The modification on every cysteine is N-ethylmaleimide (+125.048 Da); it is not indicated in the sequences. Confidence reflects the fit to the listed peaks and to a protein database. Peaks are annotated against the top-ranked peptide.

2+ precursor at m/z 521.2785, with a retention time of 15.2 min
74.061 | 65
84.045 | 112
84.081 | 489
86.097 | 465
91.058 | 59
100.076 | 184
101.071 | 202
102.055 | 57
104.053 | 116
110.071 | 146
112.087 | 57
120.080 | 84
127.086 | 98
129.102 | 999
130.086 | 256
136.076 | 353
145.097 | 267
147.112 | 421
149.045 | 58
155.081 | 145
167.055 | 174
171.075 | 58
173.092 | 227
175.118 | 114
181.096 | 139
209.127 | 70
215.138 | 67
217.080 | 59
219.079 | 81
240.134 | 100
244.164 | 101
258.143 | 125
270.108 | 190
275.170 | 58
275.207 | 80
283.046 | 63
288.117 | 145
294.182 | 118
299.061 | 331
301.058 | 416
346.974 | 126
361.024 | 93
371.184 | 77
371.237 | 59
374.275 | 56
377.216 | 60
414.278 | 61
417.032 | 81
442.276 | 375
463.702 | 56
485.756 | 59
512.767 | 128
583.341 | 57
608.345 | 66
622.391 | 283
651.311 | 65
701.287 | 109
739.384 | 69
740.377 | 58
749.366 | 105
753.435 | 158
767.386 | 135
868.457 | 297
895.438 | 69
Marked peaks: 147.11 = y1, 275.17 = y2, 371.24 = b3, 442.28 = b4, 767.39 = b6, 895.44 = b7, 129.10 = y1-H2O, 130.09 = y1-NH3, 258.14 = y2-NH3, 749.37 = b6-H2O, 414.28 = a4, 739.38 = a6, 512.77 = p-NH3 2+, 74.06 = imm(T), 84.05 = imm(Q-NH3), 84.08 = imm(K-NH3), 86.10 = imm(L/I), 101.07 = imm(Q), 112.09 = imm(R-NH3)
Best candidate: RTIAPCQK
Estimated probability: 99%
Modifications: only the fixed ones
Molecular formula: C44H76N14O13S
Precursor error: -1.2 ppm
Explained intensity: 42%
Backbone bonds with an ion: 4 of 7
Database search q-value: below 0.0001
Order taken from the database: R1-I3, P5-C6

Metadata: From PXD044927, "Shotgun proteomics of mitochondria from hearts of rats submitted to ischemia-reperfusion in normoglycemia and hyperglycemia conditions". The sample under study is from Rattus norvegicus. The sample: material: cardiac mitochondria; treatment: ex vivo ischemia-reperfusion; medium: hyperglycemic Krebs-Henseleit buffer. Cleaved with trypsin. Mass spectrometer: Q Exactive HF.